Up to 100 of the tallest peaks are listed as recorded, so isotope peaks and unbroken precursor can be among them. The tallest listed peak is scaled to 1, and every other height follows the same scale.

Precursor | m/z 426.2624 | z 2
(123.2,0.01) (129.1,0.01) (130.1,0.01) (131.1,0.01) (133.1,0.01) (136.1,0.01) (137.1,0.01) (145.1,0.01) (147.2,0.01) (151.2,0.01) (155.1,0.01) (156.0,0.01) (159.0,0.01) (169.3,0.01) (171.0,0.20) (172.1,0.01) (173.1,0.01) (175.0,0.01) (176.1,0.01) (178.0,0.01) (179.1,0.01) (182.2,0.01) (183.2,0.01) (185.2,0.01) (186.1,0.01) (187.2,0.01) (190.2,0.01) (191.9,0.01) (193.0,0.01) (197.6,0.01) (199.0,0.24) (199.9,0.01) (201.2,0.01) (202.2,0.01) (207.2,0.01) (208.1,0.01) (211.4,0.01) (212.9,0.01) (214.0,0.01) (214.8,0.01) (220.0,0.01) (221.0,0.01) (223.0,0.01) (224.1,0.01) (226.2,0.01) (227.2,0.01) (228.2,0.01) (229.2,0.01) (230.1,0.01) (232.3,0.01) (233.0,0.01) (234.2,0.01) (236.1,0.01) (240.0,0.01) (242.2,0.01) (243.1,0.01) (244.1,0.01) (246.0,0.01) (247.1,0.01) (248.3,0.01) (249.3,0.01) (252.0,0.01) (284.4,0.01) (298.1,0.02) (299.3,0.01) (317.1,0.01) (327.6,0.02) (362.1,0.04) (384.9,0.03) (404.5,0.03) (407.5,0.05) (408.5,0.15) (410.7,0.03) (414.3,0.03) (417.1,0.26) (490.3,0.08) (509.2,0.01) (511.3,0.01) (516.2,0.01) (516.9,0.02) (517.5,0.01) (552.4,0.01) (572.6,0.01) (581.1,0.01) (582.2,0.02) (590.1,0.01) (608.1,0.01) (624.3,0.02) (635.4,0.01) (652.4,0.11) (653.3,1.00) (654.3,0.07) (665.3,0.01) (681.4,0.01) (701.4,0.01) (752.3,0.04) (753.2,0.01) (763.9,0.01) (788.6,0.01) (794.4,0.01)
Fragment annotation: 171.0 -> a2 | 199.0 -> b2 | 362.1 -> b3 | 417.1 -> precursor-H2O++ | 490.3 -> y4 | 653.3 -> y5 | 654.3 -> y5 iso1 | 752.3 -> y6 | 753.2 -> y6 iso1
Plausible peptides:
1. VVYPLEK[Label:2H(4)], high, 98%
Chemical formula: C41H62[2H]4N8O11
Calculated mass: 850.5102 Da
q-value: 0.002

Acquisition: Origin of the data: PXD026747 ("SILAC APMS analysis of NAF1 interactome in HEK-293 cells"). Sampled organism(s): Homo sapiens. Experimental condition: strain: Flp-In T-REx 293; material: cells; time: 3 h induction. Enzyme: trypsin. Spectrometer: LTQ Orbitrap Elite. Fragment masses are of low resolution, good to about 0.5 m/z.